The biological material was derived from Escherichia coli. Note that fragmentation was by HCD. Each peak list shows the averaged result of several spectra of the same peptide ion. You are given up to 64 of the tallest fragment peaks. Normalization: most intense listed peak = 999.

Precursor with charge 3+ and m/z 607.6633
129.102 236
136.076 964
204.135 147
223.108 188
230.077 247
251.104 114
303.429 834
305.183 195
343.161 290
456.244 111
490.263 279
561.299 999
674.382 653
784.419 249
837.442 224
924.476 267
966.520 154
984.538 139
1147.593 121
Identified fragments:
mz,ion
129.102,y1-H2O
136.076,Y immonium
204.135,y2
223.108,internal-SY-CO
230.077,b2
251.104,internal-SY
305.183,y3
343.161,b3
456.244,b4
490.263,y5
561.299,y6
674.382,y7
784.419,b7
837.442,y8
924.476,y9
966.520,b9-H2O
984.538,b9
1147.593,b10
Peptide candidates:
1. NDLLKEALSYLANATGK (prob. 99%)
Chemical formula: C80H133N21O27
Backbone bonds with an ion: 11 of 16
Protein: Protein YhjJ (yhjJ, P37648)
Protein's organism: Escherichia coli
Order not shown by the fragments: N1-D2, K5-A7, N13-A14, G16-K17